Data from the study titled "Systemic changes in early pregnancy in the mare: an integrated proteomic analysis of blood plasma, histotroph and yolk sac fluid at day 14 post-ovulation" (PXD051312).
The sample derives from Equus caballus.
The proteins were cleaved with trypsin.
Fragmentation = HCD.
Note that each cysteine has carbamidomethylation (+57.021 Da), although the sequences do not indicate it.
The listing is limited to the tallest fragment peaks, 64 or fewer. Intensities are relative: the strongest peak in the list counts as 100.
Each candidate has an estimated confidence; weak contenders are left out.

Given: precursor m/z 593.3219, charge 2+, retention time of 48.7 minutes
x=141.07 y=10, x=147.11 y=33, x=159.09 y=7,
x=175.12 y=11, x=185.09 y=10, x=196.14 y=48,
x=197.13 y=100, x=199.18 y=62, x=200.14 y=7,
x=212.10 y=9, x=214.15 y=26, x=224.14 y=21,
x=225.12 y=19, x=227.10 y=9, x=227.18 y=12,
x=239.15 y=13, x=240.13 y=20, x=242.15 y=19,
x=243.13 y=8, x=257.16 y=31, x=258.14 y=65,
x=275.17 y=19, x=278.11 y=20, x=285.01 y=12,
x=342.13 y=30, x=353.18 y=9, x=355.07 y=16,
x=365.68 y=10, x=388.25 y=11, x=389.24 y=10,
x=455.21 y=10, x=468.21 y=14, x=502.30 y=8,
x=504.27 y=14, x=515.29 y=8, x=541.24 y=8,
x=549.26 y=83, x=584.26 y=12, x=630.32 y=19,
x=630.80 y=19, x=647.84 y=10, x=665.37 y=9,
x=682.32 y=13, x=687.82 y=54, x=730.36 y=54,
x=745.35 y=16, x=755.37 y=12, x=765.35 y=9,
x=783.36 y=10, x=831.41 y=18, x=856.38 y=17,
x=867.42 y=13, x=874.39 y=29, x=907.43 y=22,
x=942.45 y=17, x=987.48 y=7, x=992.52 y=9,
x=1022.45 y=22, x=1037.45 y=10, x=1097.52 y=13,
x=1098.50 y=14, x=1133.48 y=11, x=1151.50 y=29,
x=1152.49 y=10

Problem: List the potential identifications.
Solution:
- LIQTPEDLEK (0.99)

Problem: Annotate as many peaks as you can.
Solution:
- 147.11: y1
- 199.18: a2
- 227.18: b2
- 258.14: y2-H2O
- 342.13: internal PED
- 365.68: y6^2+
- 389.24: y3
- 455.21: internal PEDL
- 504.27: y4
- 584.26: internal PEDLE
- 730.36: y6
- 831.41: y7
- 942.45: y8-NH3

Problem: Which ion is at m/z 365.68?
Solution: The identity of the m/z 365.68 peak is y6^2+: the last 6 residues (PEDLEK), charge 2+.